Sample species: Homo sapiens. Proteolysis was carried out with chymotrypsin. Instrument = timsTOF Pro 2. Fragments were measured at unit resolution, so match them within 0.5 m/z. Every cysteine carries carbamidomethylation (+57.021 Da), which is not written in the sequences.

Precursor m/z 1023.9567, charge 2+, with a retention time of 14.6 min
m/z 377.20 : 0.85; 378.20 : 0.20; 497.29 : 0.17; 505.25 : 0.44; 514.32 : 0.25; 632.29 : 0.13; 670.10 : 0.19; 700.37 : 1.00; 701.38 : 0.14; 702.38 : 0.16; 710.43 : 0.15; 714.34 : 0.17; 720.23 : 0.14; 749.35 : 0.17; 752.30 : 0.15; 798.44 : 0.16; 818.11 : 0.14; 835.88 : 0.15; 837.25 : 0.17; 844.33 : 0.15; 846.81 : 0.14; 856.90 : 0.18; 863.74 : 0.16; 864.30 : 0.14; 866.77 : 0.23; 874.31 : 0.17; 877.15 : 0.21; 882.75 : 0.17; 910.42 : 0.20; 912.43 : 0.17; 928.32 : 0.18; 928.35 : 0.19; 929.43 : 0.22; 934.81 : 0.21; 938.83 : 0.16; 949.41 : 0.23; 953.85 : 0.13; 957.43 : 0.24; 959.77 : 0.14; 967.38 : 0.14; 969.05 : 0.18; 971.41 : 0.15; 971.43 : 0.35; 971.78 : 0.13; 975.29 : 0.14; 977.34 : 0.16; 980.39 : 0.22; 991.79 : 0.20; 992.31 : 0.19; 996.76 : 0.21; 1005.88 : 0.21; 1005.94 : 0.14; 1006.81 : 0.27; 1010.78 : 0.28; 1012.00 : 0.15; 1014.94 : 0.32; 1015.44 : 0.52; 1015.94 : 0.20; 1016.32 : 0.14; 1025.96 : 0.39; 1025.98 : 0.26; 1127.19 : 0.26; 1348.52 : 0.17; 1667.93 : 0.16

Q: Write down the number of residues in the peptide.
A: The peptide has 20 residues.

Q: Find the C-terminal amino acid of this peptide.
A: S = serine.

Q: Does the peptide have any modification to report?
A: No, none to report.

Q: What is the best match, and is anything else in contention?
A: LNSKAGEPDGESLDEQPSSS - 0.99

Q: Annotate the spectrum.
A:
- y4, 377.20
- y4 M+1, 378.20
- b5-NH3, 497.29
- y5, 505.25
- b5, 514.32
- b7, 700.37
- b7 M+1, 701.38
- y7, 749.35
- b16 2+, 835.88
- y18 2+, 910.42
- b9, 912.43
- y9, 949.41
- y19 2+, 967.38
- b19 2+, 971.43
- precursor-H2O 2+, 1015.44

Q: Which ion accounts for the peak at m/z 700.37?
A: That's b7 at m/z 700.37, in other words the first 7 residues (LNSKAGE), charge 1+.